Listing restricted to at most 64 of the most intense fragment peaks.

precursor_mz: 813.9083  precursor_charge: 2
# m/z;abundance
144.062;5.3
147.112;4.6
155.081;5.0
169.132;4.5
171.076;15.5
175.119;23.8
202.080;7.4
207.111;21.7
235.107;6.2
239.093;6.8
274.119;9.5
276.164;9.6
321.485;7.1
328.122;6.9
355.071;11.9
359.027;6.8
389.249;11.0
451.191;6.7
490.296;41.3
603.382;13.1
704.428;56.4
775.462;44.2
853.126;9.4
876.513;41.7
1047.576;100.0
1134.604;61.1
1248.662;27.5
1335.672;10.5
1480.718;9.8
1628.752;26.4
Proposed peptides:
1. FSGSNSGNTATLTISR[Methyl] - low, 60%
2. another sequence or form - low, 40%
Labelled peaks: y10 1047.576, y11 1134.604, y6 704.428, y7 775.462, y8 876.513, y4 490.296, y12 1248.662, a2 207.111, y5 603.382, y3 389.249, y13 1335.672, y2 276.164, b3-H2O 274.119, int. SN 202.080, b2 235.107

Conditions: Taxonomy: Homo sapiens. Observational proteomic study comparing podocyte proteins in laser-microdissected glomeruli from kidney biopsies of adults with minimal change disease and primary focal segmental glomerulosclerosis against membranous nephropathy (proteinuric control) and time-zero kidney transplant biopsies (nonproteinuric control). Each case was processed and analysed separately by label-free LC-MS/MS. Sample conditions: material: kidney glomeruli (laser-microdissected, FFPE biopsy); clinical group: control (time zero kidney transplant). Peptides were produced with trypsin as the protease. Tandem mass spectra were obtained on Q Exactive.